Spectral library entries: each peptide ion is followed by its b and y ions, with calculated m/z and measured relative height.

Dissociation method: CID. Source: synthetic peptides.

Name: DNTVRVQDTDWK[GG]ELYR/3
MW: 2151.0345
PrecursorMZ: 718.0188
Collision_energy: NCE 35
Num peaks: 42
226.137 20 y3++
230.077 50 b2
331.125 70 b3
338.182 300 y2
343.185 80 b6++
407.214 20 b7++
411.727 240 y5++
430.193 40 b4
451.266 340 y3
464.728 20 b8++
504.767 639 y6++
515.252 60 b9++
562.280 220 y7++
572.765 120 b10++
580.309 899 y4
586.294 220 b5
612.804 999 y8++
665.805 250 b11++
670.318 130 y9++
685.363 519 b6
734.347 170 y10++
783.881 100 y11++
786.874 140 b12++
813.421 410 b7
822.447 579 y5
851.395 110 b13++
861.932 300 y12++
907.937 150 b14++
911.466 430 y13++
928.448 519 b8
961.990 709 y14++
989.469 220 b15++
1008.526 200 y6
1019.011 50 y15++
1029.496 140 b9
1123.553 150 y7
1144.523 440 b10
1224.601 70 y8
1330.602 140 b11
1339.628 40 y9
1467.686 10 y10
1572.740 10 b12

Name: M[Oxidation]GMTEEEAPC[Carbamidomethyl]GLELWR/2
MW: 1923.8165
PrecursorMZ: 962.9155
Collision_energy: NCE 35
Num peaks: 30
336.105 10 b3
361.198 30 y2
437.152 20 b4
474.282 40 y3
551.279 20 y9++
566.195 20 b5
603.325 100 y4
695.237 40 b6
716.409 30 y5
744.843 20 y12++
773.430 60 y6
795.367 20 y13++
824.280 70 b7
860.887 40 y14++
889.398 20 y15++
895.317 280 b8
933.461 40 y7
992.370 10 b9
1030.514 999 y8
1101.551 300 y9
1152.401 30 b10
1209.422 20 b11
1230.594 130 y10
1322.506 60 b12
1359.636 120 y11
1451.549 40 b13
1488.679 60 y12
1564.633 40 b14
1589.726 80 y13
1750.712 100 b15

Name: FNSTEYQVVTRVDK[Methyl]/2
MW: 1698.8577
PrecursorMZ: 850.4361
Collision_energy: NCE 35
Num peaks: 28
262.119 40 b2
276.155 100 y2
349.151 80 b3
375.224 90 y3
531.325 110 y4
561.319 190 y9++
579.241 60 b5
625.841 160 y10++
632.373 390 y5
663.328 20 b11++
676.364 240 y11++
719.880 899 y12++
731.441 509 y6
742.304 60 b6
770.376 70 b13++
776.902 340 y13++
830.509 310 y7
870.363 30 b7
958.568 350 y8
969.431 60 b8
1068.500 50 b9
1121.631 519 y9
1250.674 200 y10
1325.648 130 b11
1351.722 80 y11
1424.717 160 b12
1438.754 110 y12
1539.744 999 b13

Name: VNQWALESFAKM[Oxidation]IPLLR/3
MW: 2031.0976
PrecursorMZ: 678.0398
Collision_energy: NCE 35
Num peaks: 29
214.119 30 b2
342.177 60 b3
401.287 10 y3
443.781 30 y7++
479.299 30 y8++
498.340 230 y4
528.257 80 b4
552.834 60 y9++
596.350 130 y10++
599.294 50 b5
611.424 90 y5
637.830 30 b11++
660.871 220 y11++
711.348 80 b12++
712.378 70 b6
717.413 180 y12++
752.931 649 y13++
758.459 70 y6
767.890 60 b13++
816.416 20 b14++
841.420 30 b7
845.971 999 y14++
886.554 40 y7
910.000 929 y15++
928.452 20 b8
929.500 20 b16++
957.591 10 y8
967.022 100 y16++
1146.558 10 b10

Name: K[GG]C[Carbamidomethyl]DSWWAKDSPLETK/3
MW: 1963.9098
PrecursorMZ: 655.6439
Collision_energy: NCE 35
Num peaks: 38
248.160 350 y2
259.605 100 b3++
303.121 20 b4++
337.690 10 y6++
377.203 40 y3
395.203 10 y7++
396.161 20 b5++
403.176 80 b2
459.251 240 y8++
489.200 80 b6++
490.287 70 y4
494.769 210 y9++
518.203 140 b3
524.719 40 b7++
587.340 330 y5
588.766 230 b8++
605.235 120 b4
646.280 450 b9++
674.372 360 y6
680.848 120 y11++
689.796 90 b10++
724.364 300 y12++
738.322 40 b11++
781.878 999 y13++
789.399 689 y7
791.314 300 b5
794.864 150 b12++
859.386 799 b13++
861.893 779 y14++
909.909 140 b14++
917.494 290 y8
977.393 210 b6
988.531 150 y9
1048.431 250 b7
1174.610 20 y10
1176.526 20 b8
1378.584 20 b10
1475.637 10 b11

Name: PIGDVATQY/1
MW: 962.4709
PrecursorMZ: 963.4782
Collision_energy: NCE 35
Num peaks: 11
310.140 30 y2
383.193 589 b4
411.187 70 y3
482.261 400 b5
553.298 440 b6
581.293 80 y5
654.346 260 b7
696.320 10 y6
753.341 90 y7
782.404 999 b8
866.425 30 y8

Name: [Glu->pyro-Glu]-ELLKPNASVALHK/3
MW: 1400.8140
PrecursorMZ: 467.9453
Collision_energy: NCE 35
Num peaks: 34
147.113 90 y1
199.132 50 y3++
225.123 60 b2
233.655 20 b4++
234.650 170 y4++
282.181 90 b5++
284.172 589 y2
327.700 340 y6++
338.207 180 b3
339.203 100 b6++
363.219 120 y7++
374.721 280 b7++
397.256 589 y3
418.237 300 b8++
420.240 180 y8++
468.293 20 y4
503.290 80 b10++
532.814 939 y10++
559.832 20 b11++
563.355 260 b5
567.361 999 y5
589.356 460 y11++
628.362 340 b12++
645.898 60 y12++
654.393 430 y6
677.398 290 b6
725.430 160 y7
748.435 519 b7
835.467 380 b8
839.473 20 y8
934.536 90 b9
936.526 30 y9
1005.573 20 b10
1118.657 40 b11

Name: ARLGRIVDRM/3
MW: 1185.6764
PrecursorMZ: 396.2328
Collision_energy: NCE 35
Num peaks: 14
150.058 100 y1
211.097 200 y3++
228.146 100 b2
277.680 500 b5++
306.159 400 y2
341.230 200 b3
383.756 100 b7++
421.186 200 y3
423.734 200 y7++
441.269 999 b8++
480.276 500 y8++
519.320 400 b9++
520.255 599 y4
633.339 200 y5

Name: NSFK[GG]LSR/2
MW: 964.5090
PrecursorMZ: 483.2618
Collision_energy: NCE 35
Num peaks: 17
175.119 400 y1
202.082 110 b2
262.151 669 y2
296.148 10 b4++
309.190 40 y4++
349.151 470 b3
352.690 20 b5++
375.235 649 y3
382.724 609 y5++
396.206 60 b6++
426.240 999 y6++
591.289 170 b4
617.373 629 y4
704.373 360 b5
764.441 230 y5
791.405 200 b6
851.473 50 y6